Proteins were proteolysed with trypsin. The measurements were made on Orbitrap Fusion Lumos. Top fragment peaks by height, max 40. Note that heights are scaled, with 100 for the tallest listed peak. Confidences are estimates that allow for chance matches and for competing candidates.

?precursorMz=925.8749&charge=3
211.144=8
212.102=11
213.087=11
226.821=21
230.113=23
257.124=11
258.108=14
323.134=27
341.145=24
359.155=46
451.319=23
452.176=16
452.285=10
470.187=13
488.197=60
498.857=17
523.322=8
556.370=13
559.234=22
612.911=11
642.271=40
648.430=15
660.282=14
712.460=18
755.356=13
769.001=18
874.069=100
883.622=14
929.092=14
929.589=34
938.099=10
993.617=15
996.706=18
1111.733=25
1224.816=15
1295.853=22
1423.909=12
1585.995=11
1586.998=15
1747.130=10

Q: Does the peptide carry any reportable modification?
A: Yep: acetylation on the N-terminus, a TMTpro tag on K18 and a TMTpro tag on K19.

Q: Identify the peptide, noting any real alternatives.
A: [Acetyl]-STQEATLQQPLLQAIDLK[TMTpro]K[TMTpro]
Confidence: confident

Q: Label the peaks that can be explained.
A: y1 +K[TMTpro] (451.319), y2 +K[TMTpro] (883.622), y3 +L (996.706), y3^2 (498.857), y4 +D (1111.733), y4^2 (556.370), y5 +I (1224.816), y5^2 (612.911), y6 +A (1295.853), y6^2 (648.430), y7 +Q (1423.909), y7^2 (712.460), y8^2 +L (769.001), y10 +PL (1747.130), y10^2 (874.069), y11^2 +Q (938.099), b3 +[Acetyl]-STQ (359.155), b4 +E (488.197), b5 +A (559.234), b6 +T (660.282), y11-H2O^2 (929.092), y11-NH3^2 (929.589), y12-NH3^2 (993.617), b2-H2O (213.087), b3-H2O (341.145), b4-H2O (470.187), b6-H2O (642.271), b7-H2O (755.356), internal-PL (211.144), internal-TQ-H2O (212.102), internal-TQ (230.113), internal-QQ (257.124), internal-QE (258.108), internal-QPLL (452.285), internal-PLLQA (523.322)

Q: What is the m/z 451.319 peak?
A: mz=451.319; ion=y1; description=the last residue (K), charge 1+

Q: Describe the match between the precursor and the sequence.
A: The error is -0.4 ppm relative to the theoretical m/z of 925.8752.

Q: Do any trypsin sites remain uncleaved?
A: No cut occurred after K18, so the count is 1.

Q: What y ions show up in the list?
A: y1, y2, y3, y4, y5, y6, y7, y8, y10 and y11.